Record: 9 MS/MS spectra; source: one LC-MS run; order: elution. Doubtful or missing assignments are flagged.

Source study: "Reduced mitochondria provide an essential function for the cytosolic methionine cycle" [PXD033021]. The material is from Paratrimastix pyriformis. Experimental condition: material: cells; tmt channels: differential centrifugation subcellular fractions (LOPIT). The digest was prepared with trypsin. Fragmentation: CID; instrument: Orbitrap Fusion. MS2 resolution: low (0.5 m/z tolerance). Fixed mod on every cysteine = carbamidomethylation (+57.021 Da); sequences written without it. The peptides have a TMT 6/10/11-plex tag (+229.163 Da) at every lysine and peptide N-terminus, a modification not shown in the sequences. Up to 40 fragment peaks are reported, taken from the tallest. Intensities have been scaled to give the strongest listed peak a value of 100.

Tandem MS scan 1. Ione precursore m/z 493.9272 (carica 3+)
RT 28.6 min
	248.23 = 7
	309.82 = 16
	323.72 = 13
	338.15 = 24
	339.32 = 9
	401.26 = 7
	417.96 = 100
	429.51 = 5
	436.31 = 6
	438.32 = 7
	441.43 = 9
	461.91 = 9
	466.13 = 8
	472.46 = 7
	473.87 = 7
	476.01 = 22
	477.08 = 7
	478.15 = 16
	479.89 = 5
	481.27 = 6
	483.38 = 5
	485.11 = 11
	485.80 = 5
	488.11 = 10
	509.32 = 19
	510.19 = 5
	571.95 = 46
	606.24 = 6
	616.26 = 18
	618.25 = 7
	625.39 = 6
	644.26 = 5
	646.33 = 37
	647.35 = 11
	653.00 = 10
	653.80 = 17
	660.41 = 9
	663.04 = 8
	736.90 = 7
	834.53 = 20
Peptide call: HAAHPGNVEYR
Est. probability: 0.80
Fragment matches:
417.96  y7(2+)
571.95  b9(2+)
646.33  b4
338.15  y2
834.53  y7
509.32  b3
653.80  b10(2+)
323.72  b4(2+)
647.35  b4 M+1
488.11  p-H2O(3+)
438.32  b2
481.27  a3
510.19  b3 M+1

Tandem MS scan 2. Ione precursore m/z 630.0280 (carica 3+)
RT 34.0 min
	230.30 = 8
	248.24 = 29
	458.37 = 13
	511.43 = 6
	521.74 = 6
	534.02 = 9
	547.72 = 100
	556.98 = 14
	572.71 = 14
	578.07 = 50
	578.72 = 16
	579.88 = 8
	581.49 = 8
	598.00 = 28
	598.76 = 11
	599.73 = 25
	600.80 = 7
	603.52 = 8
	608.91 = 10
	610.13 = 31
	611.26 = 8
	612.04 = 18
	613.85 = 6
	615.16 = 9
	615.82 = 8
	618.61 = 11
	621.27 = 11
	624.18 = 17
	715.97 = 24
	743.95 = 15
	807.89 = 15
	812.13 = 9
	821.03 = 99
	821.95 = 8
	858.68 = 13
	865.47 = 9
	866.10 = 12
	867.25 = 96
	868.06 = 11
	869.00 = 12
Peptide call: unknown

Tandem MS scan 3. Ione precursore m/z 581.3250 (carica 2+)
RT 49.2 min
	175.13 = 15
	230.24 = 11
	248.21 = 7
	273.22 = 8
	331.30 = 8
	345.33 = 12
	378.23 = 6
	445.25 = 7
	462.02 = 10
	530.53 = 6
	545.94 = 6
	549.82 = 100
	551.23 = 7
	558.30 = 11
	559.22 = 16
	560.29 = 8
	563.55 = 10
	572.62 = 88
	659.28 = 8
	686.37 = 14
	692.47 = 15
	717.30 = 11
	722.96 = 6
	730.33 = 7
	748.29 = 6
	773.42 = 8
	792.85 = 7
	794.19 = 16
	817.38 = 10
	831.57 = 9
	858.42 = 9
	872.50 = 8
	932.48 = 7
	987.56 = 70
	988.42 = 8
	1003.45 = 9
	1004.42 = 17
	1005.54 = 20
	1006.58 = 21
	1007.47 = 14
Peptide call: TNLQSVDR
Est. probability: 0.95
PTMs: only the fixed ones; Formula: C45[13C]4H85N14[15N]O17; Error: +0.2 ppm; Backbone bonds with an ion: 7 of 7
Fragment matches:
572.62  p-H2O(2+)
987.56  b7
175.13  y1
686.37  b4
717.30  y6
558.30  b3
831.57  y7
872.50  b6
773.42  b5
331.30  b1
988.42  b7 M+1
445.25  b2
530.53  a3

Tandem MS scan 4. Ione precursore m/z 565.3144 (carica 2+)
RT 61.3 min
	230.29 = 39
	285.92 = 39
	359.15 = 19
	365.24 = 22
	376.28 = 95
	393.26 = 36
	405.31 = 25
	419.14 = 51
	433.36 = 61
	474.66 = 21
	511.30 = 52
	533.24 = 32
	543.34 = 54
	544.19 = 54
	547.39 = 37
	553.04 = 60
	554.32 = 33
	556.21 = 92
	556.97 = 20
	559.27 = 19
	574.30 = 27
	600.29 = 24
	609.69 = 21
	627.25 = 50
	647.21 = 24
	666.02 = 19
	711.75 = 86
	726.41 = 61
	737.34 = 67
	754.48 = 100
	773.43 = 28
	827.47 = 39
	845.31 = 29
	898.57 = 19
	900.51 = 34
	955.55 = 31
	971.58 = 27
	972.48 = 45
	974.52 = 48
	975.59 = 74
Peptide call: YYAVTAGR
Est. probability: 0.98
PTMs: only the fixed ones; Formula: C49[13C]4H81N12[15N]O14; Error: +1.1 ppm; Backbone bonds with an ion: 7 of 7
Fragment matches:
737.34  y7
726.41  b4
627.25  b3
827.47  b5
393.26  b1
955.55  b7
574.30  y6
365.24  a1
898.57  b6

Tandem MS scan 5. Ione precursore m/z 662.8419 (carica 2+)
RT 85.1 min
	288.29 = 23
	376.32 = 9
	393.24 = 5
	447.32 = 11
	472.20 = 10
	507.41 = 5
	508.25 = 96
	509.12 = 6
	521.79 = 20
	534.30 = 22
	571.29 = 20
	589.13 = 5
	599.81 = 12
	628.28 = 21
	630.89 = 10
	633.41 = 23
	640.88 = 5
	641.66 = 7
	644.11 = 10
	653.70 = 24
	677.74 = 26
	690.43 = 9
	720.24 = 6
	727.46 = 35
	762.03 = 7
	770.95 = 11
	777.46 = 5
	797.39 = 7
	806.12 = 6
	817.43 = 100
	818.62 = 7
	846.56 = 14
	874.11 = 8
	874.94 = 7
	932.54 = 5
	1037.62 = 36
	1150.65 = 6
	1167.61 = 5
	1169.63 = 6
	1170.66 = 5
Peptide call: YDPATMEIR
Est. probability: 0.85
PTMs: only the fixed ones; Formula: C55[13C]4H94N13[15N]O18S; Error: -0.2 ppm; Backbone bonds with an ion: 6 of 8
Fragment matches:
817.43  y7
508.25  b2
1037.62  b7
653.70  p-H2O(2+)
288.29  y2
818.62  y7 M+1
720.24  y6
1150.65  b8
509.12  b2 M+1
932.54  y8
777.46  b5
393.24  b1

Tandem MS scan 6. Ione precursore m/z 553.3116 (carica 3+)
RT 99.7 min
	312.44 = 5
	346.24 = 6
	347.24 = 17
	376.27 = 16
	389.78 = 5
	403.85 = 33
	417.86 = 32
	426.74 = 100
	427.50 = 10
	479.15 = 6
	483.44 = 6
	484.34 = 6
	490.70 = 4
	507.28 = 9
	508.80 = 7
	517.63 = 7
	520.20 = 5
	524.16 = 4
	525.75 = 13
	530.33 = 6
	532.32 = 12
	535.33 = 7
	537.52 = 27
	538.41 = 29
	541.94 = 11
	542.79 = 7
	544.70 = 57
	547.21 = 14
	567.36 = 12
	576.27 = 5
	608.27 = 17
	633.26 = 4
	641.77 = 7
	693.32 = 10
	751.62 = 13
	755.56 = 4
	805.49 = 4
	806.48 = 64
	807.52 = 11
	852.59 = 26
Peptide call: YHYLPFTMK
Est. probability: 0.99
PTMs: only the fixed ones; Formula: C75[13C]8H122N14[15N]2O17S; Error: +1.6 ppm; Backbone bonds with an ion: 7 of 8
Fragment matches:
426.74  y5(2+)
806.48  b4
403.85  b4(2+)
417.86  y5-H2O(2+)
852.59  y5
347.24  b3(2+)
608.27  y3
376.27  y1
525.75  b6(2+)
567.36  b7-H2O(2+)
807.52  b4 M+1
693.32  b3
507.28  y2
641.77  b8(2+)
530.33  b2
483.44  y6(2+)
576.27  b7(2+)
755.56  y4

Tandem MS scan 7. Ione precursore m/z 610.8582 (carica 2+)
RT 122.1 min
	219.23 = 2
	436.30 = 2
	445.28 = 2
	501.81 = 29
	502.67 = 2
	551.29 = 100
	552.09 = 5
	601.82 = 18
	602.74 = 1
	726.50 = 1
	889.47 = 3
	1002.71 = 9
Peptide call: unidentified

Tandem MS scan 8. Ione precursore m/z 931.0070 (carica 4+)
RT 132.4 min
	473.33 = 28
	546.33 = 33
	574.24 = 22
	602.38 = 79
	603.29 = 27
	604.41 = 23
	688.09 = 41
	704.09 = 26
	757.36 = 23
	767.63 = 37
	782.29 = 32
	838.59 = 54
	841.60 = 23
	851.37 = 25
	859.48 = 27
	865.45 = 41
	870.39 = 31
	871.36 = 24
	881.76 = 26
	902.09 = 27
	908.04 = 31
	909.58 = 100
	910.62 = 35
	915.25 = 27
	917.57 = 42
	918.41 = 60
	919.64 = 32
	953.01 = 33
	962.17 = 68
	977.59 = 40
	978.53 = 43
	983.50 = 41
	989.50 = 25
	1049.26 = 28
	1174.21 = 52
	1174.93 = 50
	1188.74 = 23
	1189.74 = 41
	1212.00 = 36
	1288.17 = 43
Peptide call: VEALDKEYQNLTQQIDVQTHAYEGLK
Est. probability: 0.90
PTMs: only the fixed ones; Formula: C157[13C]12H269N38[15N]3O52; Error: +0.3 ppm; Backbone bonds with an ion: 8 of 25
Fragment matches:
909.58  y6
962.17  b21(3+)
838.59  y5
1174.21  b16(2+)
1288.17  b18(2+)
688.09  y10(2+)
910.62  y6 M+1
546.33  y3
881.76  b11(2+)
704.09  b8(2+)
757.36  b5
574.24  y8(2+)

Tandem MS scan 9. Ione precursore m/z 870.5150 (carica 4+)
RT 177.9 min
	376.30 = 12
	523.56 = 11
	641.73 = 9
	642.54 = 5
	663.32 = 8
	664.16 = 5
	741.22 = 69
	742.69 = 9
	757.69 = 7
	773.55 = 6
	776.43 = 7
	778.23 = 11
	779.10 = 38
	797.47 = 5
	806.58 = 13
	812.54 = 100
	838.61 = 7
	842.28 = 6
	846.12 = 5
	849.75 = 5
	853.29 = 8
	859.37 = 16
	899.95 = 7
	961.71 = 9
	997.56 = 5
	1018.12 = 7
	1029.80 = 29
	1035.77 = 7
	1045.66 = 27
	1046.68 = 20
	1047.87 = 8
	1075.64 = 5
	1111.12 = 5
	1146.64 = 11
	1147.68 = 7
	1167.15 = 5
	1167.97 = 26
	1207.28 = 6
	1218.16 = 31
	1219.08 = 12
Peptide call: DLALAKPALEEAVAALNAITPGDISTVK
Est. probability: 0.90
PTMs: only the fixed ones; Formula: C148[13C]12H271N34[15N]3O47; Error: +1.2 ppm; Backbone bonds with an ion: 9 of 27
Fragment matches:
741.22  b10(2+)
1218.16  b20(2+)
1045.66  y8
1046.68  y8 M+1
376.30  y1
1146.64  y9
523.56  y8(2+)
961.71  b15(2+)
663.32  y4
1018.12  b16(2+)
899.95  y16(2+)
776.43  y5
1167.15  b19(2+)